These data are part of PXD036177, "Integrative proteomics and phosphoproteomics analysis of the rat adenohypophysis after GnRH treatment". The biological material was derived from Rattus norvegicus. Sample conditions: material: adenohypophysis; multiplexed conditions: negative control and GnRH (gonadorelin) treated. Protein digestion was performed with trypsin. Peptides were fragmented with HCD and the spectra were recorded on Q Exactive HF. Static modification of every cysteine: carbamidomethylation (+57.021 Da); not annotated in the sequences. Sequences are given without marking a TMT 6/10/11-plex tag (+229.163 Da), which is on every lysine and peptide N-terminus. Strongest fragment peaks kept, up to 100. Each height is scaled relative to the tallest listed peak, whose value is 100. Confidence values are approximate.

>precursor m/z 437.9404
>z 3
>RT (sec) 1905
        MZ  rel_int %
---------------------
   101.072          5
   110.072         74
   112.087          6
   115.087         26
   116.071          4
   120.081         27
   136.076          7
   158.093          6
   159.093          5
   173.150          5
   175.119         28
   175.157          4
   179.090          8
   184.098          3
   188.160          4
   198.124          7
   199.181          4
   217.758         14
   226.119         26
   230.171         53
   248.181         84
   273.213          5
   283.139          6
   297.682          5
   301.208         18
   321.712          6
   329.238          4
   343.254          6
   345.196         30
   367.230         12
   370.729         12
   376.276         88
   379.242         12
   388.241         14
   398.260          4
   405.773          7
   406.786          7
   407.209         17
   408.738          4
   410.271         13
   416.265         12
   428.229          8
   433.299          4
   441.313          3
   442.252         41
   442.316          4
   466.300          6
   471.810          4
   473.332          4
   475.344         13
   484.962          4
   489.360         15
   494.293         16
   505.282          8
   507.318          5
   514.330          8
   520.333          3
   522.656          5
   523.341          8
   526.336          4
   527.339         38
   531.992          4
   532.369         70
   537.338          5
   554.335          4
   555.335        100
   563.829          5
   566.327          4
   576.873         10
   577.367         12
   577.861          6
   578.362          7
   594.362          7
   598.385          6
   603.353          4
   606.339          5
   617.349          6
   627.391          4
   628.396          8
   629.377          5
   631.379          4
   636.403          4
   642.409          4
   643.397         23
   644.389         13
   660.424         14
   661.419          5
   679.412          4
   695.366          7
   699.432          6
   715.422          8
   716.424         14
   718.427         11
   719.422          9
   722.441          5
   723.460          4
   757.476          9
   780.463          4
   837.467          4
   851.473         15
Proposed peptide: DPLPQGVK - almost certain
Calculated monoisotopic mass: 1310.7964 Da; Error: +2.3 ppm; Bond coverage: 7 of 7; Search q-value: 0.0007; Species: Rattus norvegicus; Measured neutral mass: 1310.799 Da
Fragment assignments: 376.276 (y1), 475.344 (y2), 532.369 (y3), 660.424 (y4), 757.476 (y5), 379.242 (y5^2+), 345.196 (b1), 442.252 (b2), 555.335 (b3), 837.467 (b6), 642.409 (y4-H2O), 643.397 (y4-NH3), 370.729 (y5-NH3^2+), 527.339 (a3), 283.139 (internal PQG), 101.072 (imm Q), 230.171 (whole tag)